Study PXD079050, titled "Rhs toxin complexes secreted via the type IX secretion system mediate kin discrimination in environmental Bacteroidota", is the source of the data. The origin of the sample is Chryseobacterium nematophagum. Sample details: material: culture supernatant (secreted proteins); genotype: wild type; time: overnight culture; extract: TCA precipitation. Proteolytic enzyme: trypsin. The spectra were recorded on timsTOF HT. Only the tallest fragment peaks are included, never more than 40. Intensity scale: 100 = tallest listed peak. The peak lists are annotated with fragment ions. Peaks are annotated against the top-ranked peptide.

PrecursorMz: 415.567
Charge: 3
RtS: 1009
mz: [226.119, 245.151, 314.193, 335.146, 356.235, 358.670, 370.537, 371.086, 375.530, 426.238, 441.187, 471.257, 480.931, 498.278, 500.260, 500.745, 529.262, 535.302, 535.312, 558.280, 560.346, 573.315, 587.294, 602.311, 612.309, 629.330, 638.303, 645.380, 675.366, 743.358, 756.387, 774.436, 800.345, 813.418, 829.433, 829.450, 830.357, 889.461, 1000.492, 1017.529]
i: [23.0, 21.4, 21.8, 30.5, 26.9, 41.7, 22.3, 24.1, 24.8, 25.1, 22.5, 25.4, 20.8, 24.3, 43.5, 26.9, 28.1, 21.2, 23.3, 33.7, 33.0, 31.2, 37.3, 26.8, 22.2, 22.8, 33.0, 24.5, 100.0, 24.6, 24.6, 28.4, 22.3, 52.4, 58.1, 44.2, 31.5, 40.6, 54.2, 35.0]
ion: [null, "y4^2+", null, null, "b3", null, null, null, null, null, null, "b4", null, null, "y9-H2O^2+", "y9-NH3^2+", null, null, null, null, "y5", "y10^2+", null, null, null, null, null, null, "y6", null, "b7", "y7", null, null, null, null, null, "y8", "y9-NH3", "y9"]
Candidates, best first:
1) VKQDVDAKVDK	very high
PTMs: none; Elemental formula: C53H93N15O19; Share of listed intensity explained: 38%; Backbone bonds with an ion: 7 of 10; Precursor neutral mass: 1243.679 Da; Residues the ladder does not order: K8-K11